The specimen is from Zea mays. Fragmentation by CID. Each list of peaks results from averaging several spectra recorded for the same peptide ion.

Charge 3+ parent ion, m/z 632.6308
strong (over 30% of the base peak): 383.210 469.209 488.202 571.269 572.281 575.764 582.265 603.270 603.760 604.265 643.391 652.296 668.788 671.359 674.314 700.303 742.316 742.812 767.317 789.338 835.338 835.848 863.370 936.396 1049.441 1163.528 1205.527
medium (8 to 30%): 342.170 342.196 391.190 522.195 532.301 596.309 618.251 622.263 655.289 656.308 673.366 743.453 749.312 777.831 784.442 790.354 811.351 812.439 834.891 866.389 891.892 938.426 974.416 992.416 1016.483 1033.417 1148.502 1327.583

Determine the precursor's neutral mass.
It comes to 1894.871 Da, via (m/z − 1.00728) × 3.

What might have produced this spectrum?
ILDAFMGVGEYEGMAHR - 0.99

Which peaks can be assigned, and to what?
* 383.210 = y3+
* 571.269 = y5+
* 700.303 = y6+
* 863.370 = y7+
* 992.416 = y8+
* 1049.441 = y9+
* 1148.502 = y10+
* 1205.527 = y11+
* 603.270 = y11++
* 668.788 = y12++
* 742.316 = y13++
* 777.831 = y14++
* 835.338 = y15++
* 891.892 = y16++
* 342.196 = b3+
* 974.416 = y8-H2O+
* 488.202 = y8-NH3++
* 572.281 = y5+ M+1
* 742.812 = y13++ M+1

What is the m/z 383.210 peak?
The peak at m/z 383.210 comes from y3+, that is, the last 3 residues (AHR), charge 1+.

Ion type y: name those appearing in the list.
y3, y5, y6, y7, y8, y9, y10, y11, y12, y13, y14, y15 and y16.